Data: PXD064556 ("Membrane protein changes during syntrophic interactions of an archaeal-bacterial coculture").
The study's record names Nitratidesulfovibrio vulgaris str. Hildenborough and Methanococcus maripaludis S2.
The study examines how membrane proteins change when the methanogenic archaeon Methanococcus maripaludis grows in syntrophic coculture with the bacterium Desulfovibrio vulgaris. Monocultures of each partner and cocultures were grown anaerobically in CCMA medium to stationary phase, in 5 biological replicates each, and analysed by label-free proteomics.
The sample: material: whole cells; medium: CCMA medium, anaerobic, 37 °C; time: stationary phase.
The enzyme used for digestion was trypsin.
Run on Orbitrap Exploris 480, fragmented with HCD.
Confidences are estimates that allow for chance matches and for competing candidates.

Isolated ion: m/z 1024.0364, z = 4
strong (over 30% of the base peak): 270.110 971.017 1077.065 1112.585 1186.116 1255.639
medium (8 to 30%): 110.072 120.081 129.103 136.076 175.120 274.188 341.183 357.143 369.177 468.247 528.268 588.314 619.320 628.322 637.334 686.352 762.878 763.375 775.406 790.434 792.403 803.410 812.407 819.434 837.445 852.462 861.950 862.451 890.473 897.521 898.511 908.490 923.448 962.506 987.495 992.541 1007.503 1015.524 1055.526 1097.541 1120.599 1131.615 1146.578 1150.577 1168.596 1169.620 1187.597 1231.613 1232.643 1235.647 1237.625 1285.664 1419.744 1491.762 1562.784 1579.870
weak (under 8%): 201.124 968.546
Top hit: EGLSHLSLAM[+15.9949]LSPGDVVFAPDPTYPIHTYAPVIAGADVR (99%)
PTMs: oxidation on M10
Share of listed intensity explained: 76%
Bond coverage: 20 of 38
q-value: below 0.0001
Protein match: Aminotransferase (DVU_0891, Q72DN8)
Taxon: Nitratidesulfovibrio vulgaris
Precursor neutral mass: 4092.116 Da
What each peak is: 175.120 [y1] | 274.188 [y2] | 588.314 [y6] | 897.521 [y9] | 968.546 [y10] | 1131.615 [y11] | 1232.643 [y12] | 1579.870 [y15] | 790.434 [y15^2+] | 971.017 [y18^2+] | 1077.065 [y20^2+] | 1112.585 [y21^2+] | 1186.116 [y22^2+] | 1235.647 [y23^2+] | 1419.744 [y27^2+] | 637.334 [b6] | 837.445 [b8] | 908.490 [b9] | 1055.526 [b10] | 528.268 [b10^2+] | 1168.596 [b11] | 1255.639 [b12] | 628.322 [b12^2+] | 762.878 [b15^2+] | 812.407 [b16^2+] | 861.950 [b17^2+] | 962.506 [y18-NH3^2+] | 369.177 [b4-H2O] | 619.320 [b6-H2O] | 819.434 [b8-H2O] | 890.473 [b9-H2O] | 1150.577 [b11-H2O] | 1237.625 [b12-H2O] | 803.410 [b16-H2O^2+] | 201.124 [int. LS] | 270.110 [int. PGD] | 357.143 [int. SPGD] | 468.247 [int. PGDVV] | 110.072 [H immonium] | 120.081 [F immonium] | 136.076 [Y immonium] | 763.375 [b15^2+ iso1] | 862.451 [b17^2+ iso1]